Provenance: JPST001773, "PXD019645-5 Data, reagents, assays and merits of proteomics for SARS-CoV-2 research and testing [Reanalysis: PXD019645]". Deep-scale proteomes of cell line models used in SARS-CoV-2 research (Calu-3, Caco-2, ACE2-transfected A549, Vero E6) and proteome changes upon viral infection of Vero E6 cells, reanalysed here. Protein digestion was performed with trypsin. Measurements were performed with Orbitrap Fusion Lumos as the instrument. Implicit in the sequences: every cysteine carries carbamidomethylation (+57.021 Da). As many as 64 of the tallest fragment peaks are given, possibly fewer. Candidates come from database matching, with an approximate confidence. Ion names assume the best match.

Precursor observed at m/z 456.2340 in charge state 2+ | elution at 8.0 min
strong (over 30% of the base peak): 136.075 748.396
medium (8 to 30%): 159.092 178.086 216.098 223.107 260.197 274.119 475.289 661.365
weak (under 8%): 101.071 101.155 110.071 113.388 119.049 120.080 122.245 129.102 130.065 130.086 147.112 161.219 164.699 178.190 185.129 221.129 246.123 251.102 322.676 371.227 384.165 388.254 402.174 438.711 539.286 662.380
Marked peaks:
ion	m/z
Q immonium	101.071
y_1-H2O	129.102
y_1-NH3	130.086
Y immonium	136.075
y_1	147.112
W immonium	159.092
SQ internal	216.098
a_2	223.107
SW-CO internal	246.123
b_2	251.102
y_2	260.197
SW internal	274.119
y_5-NH3++	322.676
y_3-NH3	371.227
WSQ-H2O internal	384.165
y_3	388.254
WSQ internal	402.174
y_4	475.289
y_5	661.365
y_6	748.396
Shortlist:
1. YSWSQLK, 0.99
Chemical formula: C43H62N10O12 | Precursor mass error: -1.6 ppm | Intensity explained: 84% | Bonds covered: 6 of 6 | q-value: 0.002 | Observed mass: 910.453 Da | Residues whose order the peaks leave open: none